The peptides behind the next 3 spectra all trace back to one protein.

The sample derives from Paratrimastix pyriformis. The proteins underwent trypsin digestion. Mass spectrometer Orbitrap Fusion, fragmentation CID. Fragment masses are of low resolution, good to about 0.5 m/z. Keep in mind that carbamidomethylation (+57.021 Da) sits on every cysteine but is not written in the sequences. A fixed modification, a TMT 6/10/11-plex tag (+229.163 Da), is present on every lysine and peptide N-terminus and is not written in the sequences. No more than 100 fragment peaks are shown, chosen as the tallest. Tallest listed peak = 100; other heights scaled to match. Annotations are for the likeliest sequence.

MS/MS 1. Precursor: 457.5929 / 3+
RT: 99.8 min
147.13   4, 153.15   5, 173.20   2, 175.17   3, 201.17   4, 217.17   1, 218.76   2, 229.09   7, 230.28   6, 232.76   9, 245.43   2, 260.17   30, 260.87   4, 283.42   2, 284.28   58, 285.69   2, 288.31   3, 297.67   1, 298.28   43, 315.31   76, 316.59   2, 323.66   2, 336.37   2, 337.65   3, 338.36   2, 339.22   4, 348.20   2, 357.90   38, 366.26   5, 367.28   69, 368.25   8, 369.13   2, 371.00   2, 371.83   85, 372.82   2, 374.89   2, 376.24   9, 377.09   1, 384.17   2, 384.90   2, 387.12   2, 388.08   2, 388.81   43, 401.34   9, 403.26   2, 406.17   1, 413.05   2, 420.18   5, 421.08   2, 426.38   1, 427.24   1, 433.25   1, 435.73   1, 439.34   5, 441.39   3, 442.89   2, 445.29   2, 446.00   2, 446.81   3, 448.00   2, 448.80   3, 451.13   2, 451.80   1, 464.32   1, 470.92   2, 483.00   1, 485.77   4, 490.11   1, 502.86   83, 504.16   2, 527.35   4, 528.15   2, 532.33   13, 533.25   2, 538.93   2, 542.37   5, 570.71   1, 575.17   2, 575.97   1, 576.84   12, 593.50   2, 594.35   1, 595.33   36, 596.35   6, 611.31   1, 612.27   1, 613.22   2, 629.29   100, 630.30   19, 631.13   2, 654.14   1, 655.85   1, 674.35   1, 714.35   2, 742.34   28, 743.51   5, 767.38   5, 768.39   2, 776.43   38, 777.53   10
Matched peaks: 175.17 = y1 | 232.76 = b2 2+ | 288.31 = y2 | 298.28 = b3 2+ | 315.31 = y5 2+ | 339.22 = a1 | 367.28 = b1 | 368.25 = b1 isotope | 371.83 = b4 2+ | 388.81 = y6 2+ | 401.34 = y3 | 485.77 = b6 2+ | 502.86 = y8 2+ | 532.33 = y4 | 533.25 = y4 isotope | 542.37 = b7 2+ | 595.33 = b3 | 596.35 = b3 isotope | 629.29 = y5 | 630.30 = y5 isotope | 742.34 = b4 | 743.51 = b4 isotope | 776.43 = y6 | 777.53 = y6 isotope
Candidates:
1. HPMFPMLLR, probability 99%

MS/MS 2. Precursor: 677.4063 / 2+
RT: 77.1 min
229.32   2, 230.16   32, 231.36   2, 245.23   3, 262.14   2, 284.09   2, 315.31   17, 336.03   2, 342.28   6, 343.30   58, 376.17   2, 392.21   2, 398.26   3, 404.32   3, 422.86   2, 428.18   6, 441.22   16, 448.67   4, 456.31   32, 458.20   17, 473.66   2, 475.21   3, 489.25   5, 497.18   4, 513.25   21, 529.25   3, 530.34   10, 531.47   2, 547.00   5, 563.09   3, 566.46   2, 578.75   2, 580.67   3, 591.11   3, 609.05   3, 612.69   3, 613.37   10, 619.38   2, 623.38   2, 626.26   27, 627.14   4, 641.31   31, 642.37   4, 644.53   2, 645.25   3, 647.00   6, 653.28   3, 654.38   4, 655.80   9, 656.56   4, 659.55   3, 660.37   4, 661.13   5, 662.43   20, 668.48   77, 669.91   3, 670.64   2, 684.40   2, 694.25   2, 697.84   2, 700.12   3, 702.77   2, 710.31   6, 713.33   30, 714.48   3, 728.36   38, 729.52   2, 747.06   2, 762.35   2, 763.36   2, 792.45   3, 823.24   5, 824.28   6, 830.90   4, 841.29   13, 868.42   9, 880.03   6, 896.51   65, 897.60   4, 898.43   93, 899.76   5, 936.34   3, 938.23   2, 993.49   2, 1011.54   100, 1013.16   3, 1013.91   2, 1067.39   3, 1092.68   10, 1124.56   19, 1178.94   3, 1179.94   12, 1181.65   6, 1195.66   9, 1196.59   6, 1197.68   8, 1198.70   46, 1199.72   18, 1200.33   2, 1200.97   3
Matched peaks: 262.14 = y2 | 315.31 = a1 | 343.30 = b1 | 441.22 = y4-NH3 | 456.31 = b2 | 458.20 = y4 | 513.25 = b3 | 529.25 = y5 | 613.37 = a4 | 623.38 = b4-H2O | 626.26 = y6 | 627.14 = y6 isotope | 641.31 = b4 | 642.37 = b4 isotope | 668.48 = precursor-H2O 2+ | 710.31 = b5-H2O | 713.33 = y7 | 714.48 = y7 isotope | 728.36 = b5 | 729.52 = b5 isotope | 841.29 = y8 | 868.42 = a7 | 896.51 = b7 | 897.60 = b7 isotope | 898.43 = y9 | 1011.54 = y10 | 1092.68 = b9
Candidates:
1. LLGQSPAPVSR, probability 99%

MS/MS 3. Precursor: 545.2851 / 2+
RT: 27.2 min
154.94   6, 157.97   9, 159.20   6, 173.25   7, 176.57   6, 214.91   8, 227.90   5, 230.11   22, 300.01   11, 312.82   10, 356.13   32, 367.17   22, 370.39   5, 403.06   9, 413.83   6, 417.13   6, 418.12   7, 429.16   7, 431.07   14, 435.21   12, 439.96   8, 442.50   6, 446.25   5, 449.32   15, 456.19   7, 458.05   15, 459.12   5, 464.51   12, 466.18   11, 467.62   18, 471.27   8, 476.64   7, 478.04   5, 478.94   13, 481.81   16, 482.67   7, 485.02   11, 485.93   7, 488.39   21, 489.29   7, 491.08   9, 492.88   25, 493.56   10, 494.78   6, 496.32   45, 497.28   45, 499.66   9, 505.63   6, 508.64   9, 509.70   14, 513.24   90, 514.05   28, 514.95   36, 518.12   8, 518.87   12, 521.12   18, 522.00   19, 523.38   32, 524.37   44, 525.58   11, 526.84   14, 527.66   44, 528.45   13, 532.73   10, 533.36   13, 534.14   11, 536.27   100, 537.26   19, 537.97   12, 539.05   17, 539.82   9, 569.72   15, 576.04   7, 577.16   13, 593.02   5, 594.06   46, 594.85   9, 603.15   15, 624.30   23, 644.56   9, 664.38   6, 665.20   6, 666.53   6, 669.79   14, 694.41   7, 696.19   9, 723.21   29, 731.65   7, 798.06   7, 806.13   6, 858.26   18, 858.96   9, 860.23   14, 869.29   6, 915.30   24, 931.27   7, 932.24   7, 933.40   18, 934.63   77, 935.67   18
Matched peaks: 157.97 = y1-NH3 | 214.91 = y2-NH3 | 356.13 = b4 2+ | 367.17 = b1 | 466.18 = y4 | 478.04 = b2-H2O | 496.32 = b2 | 536.27 = precursor-H2O 2+ | 577.16 = y5-NH3 | 594.06 = y5 | 624.30 = b3 | 723.21 = y6 | 858.26 = b5 | 915.30 = b6
Candidates:
1. HEQSFGR, probability 98%

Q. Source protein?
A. Uncharacterized protein (PAPYR_10654, A0ABQ8U5H4).